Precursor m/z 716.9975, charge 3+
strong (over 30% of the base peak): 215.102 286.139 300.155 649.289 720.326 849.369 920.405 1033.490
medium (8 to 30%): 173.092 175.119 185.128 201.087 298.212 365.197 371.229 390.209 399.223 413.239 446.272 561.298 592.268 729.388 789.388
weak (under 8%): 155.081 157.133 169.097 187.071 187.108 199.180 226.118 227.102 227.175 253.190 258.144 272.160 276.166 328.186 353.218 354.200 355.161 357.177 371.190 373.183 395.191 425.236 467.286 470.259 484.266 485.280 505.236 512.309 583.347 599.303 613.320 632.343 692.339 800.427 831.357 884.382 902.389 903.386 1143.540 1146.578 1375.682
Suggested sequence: AEEYGSHPTTFEAPADGTIR
Probability: 0.90
Modified residues: none | Elemental formula: C93H137N25O34 | Protein: Isocitrate dehydrogenase [NADP] (KBY27_16865, A0A9Q3ZNI0) | Protein positions: 417-436 | Residues whose order the peaks leave open: A1-E2, E3-H7, P8-E12, P14-A15, G17-I19
Assigned peaks:
173.092 → a2
175.119 → y1
201.087 → b2
365.197 → y7^2
446.272 → y4
561.298 → y5
729.388 → y7
800.427 → y8
1375.682 → y13
Probable second peptide in the scan: VDALLAEAGSDNTR, charge 2, m/z 716.36; its peaks: b2 215.102, y2 276.166, b3 286.139, y3 390.209, b4 399.223, y4 505.236, b5 512.309, b6 583.347, y5 592.268, y6 649.289, y7 720.326, y8 849.369, y9 920.405, y10 1033.490, y11 1146.578

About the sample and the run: Organisms in this study: Alteromonas macleodii and Ruegeria pomeroyi DSS-3. Sample details: strain: DSS-3; material: cells; medium: acetate. Digestion protease: trypsin. The instrument used was Orbitrap Fusion.